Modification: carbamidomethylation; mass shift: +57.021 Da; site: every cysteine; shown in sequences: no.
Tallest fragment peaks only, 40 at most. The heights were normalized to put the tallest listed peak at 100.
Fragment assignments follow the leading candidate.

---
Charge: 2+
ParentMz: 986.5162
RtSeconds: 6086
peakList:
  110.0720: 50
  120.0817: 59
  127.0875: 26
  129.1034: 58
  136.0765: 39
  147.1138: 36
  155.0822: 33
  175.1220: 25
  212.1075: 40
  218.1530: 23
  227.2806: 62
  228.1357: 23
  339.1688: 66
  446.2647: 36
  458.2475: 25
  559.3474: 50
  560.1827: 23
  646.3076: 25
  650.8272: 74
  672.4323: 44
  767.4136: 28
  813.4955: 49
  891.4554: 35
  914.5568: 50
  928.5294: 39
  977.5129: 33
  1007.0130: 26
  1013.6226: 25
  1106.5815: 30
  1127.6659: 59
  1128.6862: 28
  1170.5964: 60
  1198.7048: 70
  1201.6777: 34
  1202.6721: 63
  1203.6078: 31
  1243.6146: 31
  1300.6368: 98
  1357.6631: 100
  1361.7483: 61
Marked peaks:
147.1138,y1
218.1530,y2
446.2647,y4
559.3474,y5
672.4323,y6
914.5568,y8
1013.6226,y9
1127.6659,y10
1198.7048,y11
1361.7483,y12
155.0822,b2
129.1034,y1-H2O
127.0875,a2
977.5129,precursor-H2O(2+)
136.0765,immonium Y
Sequence: GPNNNNYANVELILDIAK (99%)
Modified residues: none
Calculated mass: 1971.0062 Da
Intensity explained: 36%
Bonds covered: 11 of 17
Neutral mass: 1971.018 Da
Specificity: one end was not made by the enzyme
Order not shown by the fragments: G1-P2, E11-L12, D15-I16

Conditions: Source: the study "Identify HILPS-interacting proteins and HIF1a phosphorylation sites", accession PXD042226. Sample: Homo sapiens. Enzymatic digestion was performed using trypsin. The mass spectrometer used was Q Exactive, with HCD as the fragmentation method.